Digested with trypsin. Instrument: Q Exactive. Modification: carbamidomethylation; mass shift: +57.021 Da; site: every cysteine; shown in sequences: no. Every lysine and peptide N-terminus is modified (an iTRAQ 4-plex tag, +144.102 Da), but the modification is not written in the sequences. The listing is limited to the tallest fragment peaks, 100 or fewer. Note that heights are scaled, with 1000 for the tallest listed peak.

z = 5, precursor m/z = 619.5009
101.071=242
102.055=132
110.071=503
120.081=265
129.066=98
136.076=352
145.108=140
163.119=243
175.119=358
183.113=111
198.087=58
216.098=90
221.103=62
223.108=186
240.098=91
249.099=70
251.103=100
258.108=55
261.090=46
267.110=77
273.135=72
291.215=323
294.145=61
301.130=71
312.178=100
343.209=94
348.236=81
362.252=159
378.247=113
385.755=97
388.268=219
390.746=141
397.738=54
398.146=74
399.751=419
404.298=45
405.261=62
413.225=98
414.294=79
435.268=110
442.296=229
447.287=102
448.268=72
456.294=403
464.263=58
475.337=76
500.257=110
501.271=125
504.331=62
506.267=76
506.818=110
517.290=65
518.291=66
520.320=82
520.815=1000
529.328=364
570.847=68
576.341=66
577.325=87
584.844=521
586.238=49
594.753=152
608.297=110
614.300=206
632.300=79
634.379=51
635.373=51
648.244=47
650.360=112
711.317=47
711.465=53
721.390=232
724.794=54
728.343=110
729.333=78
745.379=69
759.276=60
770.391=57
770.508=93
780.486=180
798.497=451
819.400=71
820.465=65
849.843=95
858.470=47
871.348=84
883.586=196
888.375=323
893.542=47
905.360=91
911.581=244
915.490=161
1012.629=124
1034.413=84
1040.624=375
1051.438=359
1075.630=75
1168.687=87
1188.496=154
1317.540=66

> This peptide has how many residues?
24 amino acid residues.

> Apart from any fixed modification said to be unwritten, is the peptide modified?
No modification to report.

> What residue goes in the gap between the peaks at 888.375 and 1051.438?
The gap is 163.063, which matches tyrosine (Y), residue mass 163.063.

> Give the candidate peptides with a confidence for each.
{"IRPISSIEQVQSYMEHYCNNSTHR": "very high"}

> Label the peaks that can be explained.
* 175.119 = y1
* 312.178 = y2
* 413.225 = y3
* 500.257 = y4
* 614.300 = y5
* 728.343 = y6
* 888.375 = y7
* 1051.438 = y8
* 1188.496 = y9
* 594.753 = y9^2
* 1317.540 = y10
* 724.794 = y11^2
* 849.843 = y13^2
* 414.294 = b2
* 711.465 = b5
* 798.497 = b6
* 399.751 = b6^2
* 911.581 = b7
* 456.294 = b7^2
* 1040.624 = b8
* 520.815 = b8^2
* 1168.687 = b9
* 584.844 = b9^2
* 634.379 = b10^2
* 711.317 = y6-17
* 871.348 = y7-17
* 1034.413 = y8-17
* 586.238 = y9-17^2
* 905.360 = y14-17^2
* 780.486 = b6-18
* 390.746 = b6-18^2
* 447.287 = b7-18^2
* 883.586 = a7
* 1012.629 = a8
* 198.087 = internal QS-18
* 216.098 = internal QS
* 223.108 = internal SY-28
* 240.098 = internal EQ-18
* 249.099 = internal EH-18
* 251.103 = internal SY
* 258.108 = internal EQ
* 261.090 = internal ME
* 267.110 = internal EH
* 273.135 = internal HY-28
* 301.130 = internal HY
* 101.071 = immonium Q
* 102.055 = immonium E
* 110.071 = immonium H
* 136.076 = immonium Y
* 145.108 = whole tag

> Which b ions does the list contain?
b2, b5, b6, b7, b8, b9 and b10.

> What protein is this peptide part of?
Sperm acrosome-associated protein 9 (Spaca9, Q7TPM5), residues 40 to 63.

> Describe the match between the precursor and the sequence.
Calculated m/z 619.5008 implies an error of +0.1 ppm.

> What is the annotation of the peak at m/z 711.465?
mz=711.465; ion=b5; description=the first 5 residues (IRPIS), charge 1+